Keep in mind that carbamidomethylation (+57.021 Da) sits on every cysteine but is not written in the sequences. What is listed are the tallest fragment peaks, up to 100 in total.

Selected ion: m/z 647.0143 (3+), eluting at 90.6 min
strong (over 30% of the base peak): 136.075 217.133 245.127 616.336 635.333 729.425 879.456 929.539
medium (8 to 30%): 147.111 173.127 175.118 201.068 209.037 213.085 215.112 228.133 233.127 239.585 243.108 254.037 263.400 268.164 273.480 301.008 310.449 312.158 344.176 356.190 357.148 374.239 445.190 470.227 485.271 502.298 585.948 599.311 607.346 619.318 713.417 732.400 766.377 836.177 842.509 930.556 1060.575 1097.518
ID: KYTEIPFMSILNQNLK (confidence 99%)
Molecular formula: C89H143N21O25S
Theoretical neutral mass: 1938.0285 Da
Cleavages seen: 10 of 15
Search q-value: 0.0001
Precursor neutral mass: 1938.021 Da
Residues the ladder does not order: K1-I5, N14-L15
Identified fragments:
147.111	y(1)
374.239	y(3)
502.298	y(4)
616.336	y(5)
729.425	y(6)
842.509	y(7)
929.539	y(8)
1060.575	y(9)
635.333	b(5)
732.400	b(6)
879.456	b(7)
1097.518	b(9)
485.271	y(4)-NH3
599.311	y(5)-NH3
607.346	a(5)
215.112	internal NQ-CO
217.133	internal PF-CO
228.133	internal LN
243.108	internal NQ
245.127	internal PF
356.190	internal LNQ
357.148	internal NQN
136.075	Y immonium

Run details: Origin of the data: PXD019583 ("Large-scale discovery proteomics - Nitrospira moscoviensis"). The sample was sourced from Nitrospira moscoviensis. Experimental condition: run type: fraction series; strain: M-1; genome: NZ_CP011801.1; material: cells; medium: NOB mineral salts medium with nitrite; setting: membrane bioreactor, steady state; extract: soluble protein fraction, high pH reversed-phase fractionated; fraction: high pH fraction 7. The digesting enzyme was trypsin. Tandem mass spectra were obtained on Q Exactive.